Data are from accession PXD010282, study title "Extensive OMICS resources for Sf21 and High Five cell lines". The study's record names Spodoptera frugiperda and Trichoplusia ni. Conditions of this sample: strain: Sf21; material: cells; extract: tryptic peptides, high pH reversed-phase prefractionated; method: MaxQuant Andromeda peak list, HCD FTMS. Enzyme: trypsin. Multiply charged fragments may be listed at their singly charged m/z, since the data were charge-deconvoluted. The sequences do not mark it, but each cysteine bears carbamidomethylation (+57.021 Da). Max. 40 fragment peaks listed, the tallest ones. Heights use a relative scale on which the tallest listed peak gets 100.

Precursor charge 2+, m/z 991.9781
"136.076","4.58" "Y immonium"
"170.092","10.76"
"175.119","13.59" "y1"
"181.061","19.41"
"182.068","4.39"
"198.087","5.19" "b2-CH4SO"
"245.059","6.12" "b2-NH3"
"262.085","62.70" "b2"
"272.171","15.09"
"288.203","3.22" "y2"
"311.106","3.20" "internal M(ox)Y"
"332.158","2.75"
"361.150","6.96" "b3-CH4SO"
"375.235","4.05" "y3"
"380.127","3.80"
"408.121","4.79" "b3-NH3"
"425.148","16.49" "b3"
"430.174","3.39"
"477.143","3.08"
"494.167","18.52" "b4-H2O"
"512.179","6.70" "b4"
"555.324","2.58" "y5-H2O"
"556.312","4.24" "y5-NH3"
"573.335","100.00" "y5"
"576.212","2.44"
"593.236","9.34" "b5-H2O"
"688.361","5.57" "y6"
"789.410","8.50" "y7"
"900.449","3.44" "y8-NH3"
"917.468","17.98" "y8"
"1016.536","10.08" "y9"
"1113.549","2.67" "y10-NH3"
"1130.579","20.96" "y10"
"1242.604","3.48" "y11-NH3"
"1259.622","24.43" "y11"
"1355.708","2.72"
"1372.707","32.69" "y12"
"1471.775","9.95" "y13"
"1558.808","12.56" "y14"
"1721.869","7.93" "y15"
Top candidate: NM(ox)YSVLENVQTDPTSLR
Confidence in the match: 0.99
Mods: oxidation on M2
Molecular formula: C83H135N23O31S
Mass error: +0.1 ppm
Bond coverage: 14 of 16
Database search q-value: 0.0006
Residues whose order the peaks leave open: N1-M2, P13-T14